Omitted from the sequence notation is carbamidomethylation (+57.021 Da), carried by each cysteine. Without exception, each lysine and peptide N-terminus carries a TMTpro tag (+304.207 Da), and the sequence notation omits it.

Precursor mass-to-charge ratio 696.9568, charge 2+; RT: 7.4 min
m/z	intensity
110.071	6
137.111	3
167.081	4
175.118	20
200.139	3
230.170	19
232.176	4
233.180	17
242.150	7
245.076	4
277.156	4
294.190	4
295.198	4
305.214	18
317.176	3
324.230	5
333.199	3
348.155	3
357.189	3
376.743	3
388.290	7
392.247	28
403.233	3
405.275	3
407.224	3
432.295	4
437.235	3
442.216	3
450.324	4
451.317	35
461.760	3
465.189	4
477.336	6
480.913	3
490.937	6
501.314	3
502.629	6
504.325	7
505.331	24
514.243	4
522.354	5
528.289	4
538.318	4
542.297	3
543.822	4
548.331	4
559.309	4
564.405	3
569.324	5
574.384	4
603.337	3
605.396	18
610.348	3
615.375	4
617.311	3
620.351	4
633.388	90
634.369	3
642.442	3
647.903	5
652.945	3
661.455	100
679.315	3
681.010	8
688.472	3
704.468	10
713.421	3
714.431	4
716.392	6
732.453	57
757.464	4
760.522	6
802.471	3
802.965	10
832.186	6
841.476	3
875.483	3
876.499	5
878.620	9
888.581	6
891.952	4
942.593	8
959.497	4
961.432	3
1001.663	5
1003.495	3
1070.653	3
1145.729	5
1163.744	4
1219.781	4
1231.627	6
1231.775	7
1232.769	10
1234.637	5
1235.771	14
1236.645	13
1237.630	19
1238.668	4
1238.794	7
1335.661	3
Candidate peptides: {"SLQVPLK": 0.99}
Share of listed intensity explained: 49%
Bond coverage: 6 of 6
Termini: one end was not made by the enzyme
Annotation:
- y3, 661.455
- b3, 633.388
- b4, 732.453
- y1, 451.317
- b1, 392.247
- b2, 505.331
- a3, 605.396
- whole tag, 305.214
- b6, 942.593
- internal LQ, 242.150
- y4, 760.522
- a2, 477.336
- y5, 888.581
- y6, 1001.663
- b3-H2O, 615.375
- y2, 564.405

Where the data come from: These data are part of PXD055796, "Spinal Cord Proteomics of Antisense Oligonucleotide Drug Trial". Sample species: Homo sapiens. Sample details: run type: fraction series; material: spinal cord tissue; extract: high-pH reversed-phase peptide fraction; fraction: 23. Proteolysis was carried out with trypsin. Data were collected with HCD fragmentation on Orbitrap Astral.